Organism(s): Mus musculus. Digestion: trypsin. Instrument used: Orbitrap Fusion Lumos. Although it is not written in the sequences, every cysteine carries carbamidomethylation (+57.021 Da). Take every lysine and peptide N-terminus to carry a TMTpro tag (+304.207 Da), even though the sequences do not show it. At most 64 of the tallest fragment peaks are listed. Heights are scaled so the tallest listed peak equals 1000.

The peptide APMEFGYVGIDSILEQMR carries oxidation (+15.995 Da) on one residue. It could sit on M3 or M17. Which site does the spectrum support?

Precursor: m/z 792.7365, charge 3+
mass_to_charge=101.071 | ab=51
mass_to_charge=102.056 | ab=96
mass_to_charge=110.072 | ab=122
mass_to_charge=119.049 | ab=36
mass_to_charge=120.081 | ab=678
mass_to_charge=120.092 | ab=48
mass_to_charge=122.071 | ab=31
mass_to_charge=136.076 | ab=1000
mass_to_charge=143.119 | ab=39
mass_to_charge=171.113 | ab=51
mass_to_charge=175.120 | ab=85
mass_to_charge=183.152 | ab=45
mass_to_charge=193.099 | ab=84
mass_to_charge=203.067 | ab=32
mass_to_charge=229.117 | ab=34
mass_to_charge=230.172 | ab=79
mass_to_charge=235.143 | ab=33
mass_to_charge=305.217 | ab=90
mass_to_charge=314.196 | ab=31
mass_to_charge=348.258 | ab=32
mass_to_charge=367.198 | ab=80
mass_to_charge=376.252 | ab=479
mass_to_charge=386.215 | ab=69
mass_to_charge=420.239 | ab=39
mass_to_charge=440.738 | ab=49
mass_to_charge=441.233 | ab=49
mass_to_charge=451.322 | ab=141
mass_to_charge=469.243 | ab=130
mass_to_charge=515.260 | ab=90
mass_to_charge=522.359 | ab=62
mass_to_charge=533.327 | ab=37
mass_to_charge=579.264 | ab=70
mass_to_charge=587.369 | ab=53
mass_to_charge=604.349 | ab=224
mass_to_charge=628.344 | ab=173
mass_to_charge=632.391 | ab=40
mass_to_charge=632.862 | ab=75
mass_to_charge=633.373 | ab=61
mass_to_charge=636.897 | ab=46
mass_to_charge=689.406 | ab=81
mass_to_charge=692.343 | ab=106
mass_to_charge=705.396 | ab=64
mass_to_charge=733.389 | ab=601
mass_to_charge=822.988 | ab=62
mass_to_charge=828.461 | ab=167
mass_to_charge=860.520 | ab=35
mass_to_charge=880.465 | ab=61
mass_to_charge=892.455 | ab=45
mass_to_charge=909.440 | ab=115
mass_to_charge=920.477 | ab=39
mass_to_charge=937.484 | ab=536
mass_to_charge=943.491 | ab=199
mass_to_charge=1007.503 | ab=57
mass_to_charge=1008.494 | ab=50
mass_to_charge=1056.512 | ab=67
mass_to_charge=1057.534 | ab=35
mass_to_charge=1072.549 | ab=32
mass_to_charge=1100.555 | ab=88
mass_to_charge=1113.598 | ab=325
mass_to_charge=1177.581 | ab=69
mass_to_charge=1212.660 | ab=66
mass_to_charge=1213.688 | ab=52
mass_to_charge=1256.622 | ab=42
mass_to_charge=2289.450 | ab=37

ion(s): b3 at 604.349, b4 at 733.389 and b6 at 937.484 | fits: M17 | does not fit: M3. Position of the modification: M17. Written out: APMEFGYVGIDSILEQM(ox)R.

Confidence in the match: very strong, 99%
Explained peaks:
  175.12 y1
  579.26 y4
  692.34 y5
  892.46 y7
  1007.50 y8
  1177.58 y10
  376.25 b1
  604.35 b3
  733.39 b4
  880.47 b5
  937.48 b6
  1100.56 b7
  1256.62 b9
  386.22 y3-CH4SO
  515.26 y4-CH4SO
  628.34 y5-CH4SO
  828.46 y7-CH4SO
  943.49 y8-CH4SO
  1113.60 y10-CH4SO
  1212.66 y11-CH4SO
  348.26 a1
  705.40 a4
  1072.55 a7
  143.12 int. GI-CO
  171.11 int. GI
  203.07 int. DS
  101.07 immonium Q
  102.06 immonium E
  120.08 immonium F
  136.08 immonium Y
  305.22 whole tag